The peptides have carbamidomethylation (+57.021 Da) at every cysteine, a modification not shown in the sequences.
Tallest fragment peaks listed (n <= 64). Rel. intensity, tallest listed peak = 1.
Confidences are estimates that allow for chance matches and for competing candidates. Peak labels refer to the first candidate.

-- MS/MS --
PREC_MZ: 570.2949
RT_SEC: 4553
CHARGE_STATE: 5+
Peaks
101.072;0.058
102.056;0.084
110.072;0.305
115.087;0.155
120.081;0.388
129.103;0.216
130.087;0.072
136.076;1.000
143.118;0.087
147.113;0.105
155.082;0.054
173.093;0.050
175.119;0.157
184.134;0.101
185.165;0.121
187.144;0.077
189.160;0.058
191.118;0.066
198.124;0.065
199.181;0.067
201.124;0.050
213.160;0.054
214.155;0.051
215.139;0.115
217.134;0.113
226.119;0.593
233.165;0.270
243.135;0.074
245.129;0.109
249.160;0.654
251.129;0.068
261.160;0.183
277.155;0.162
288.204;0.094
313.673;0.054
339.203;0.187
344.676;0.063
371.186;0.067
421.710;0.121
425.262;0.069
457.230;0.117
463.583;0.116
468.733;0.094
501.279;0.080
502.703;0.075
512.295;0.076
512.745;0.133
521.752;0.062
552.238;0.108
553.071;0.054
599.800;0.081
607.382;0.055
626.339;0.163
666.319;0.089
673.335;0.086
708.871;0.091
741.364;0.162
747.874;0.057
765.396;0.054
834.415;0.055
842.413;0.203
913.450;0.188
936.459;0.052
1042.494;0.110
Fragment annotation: y1 = 175.119, y2 = 288.204, y3 = 425.262, y4 = 512.295, y5 = 626.339, y5²⁺ = 313.673, y6 = 741.364, y6²⁺ = 371.186, y7 = 842.413, y7²⁺ = 421.710, y8 = 913.450, y8²⁺ = 457.230, y9 = 1042.494, y9²⁺ = 521.752, b2 = 277.155, y9-H2O²⁺ = 512.745, a2 = 249.160, int(AT-H2O) = 155.082, int(AT) = 173.093, int(PQ-CO) = 198.124, int(LE-CO) = 215.139, int(PF-CO) = 217.134, int(PQ) = 226.119, int(FL-CO) = 233.165, int(LE) = 243.135, int(PF) = 245.129, int(FL) = 261.160, int(PQI) = 339.203, int(PDHLK[+114.0429]E) = 834.415, imm Q = 101.072, imm E = 102.056, imm H = 110.072, imm F = 120.081, imm Y = 136.076
First choice: IYPQIPDHLK[+114.0429]EPFLEATDNSHLR
Probability: 0.90
Mods: a diglycine remnant of ubiquitin on K10
Formula: C128H195N35O39
Theoretical neutral mass: 2846.4351 Da
Error: +1.0 ppm
Share of listed intensity explained: 72%
Bonds covered: 10 of 22
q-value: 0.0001
Protein match: Squalene monooxygenase (SQLE, Q14534)
Location: 364-386
Species: Homo sapiens

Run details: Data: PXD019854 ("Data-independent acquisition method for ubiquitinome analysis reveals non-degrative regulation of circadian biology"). Organism: Homo sapiens. The study develops a data-independent acquisition workflow for antibody-enriched diGly (ubiquitin remnant) peptides and applies it to TNF signaling and the circadian ubiquitinome in human cell lines. Sample conditions: strain: U2OS; material: cells; treatment: MG132 (proteasome inhibitor); dose: 10 µM; time: 4 h; medium: DMEM with 10% fetal bovine serum; extract: diGly (K-ε-GG) antibody enrichment; fraction: pool P1. Proteins were subjected to digestion with trypsin. These are HCD spectra acquired on Q Exactive.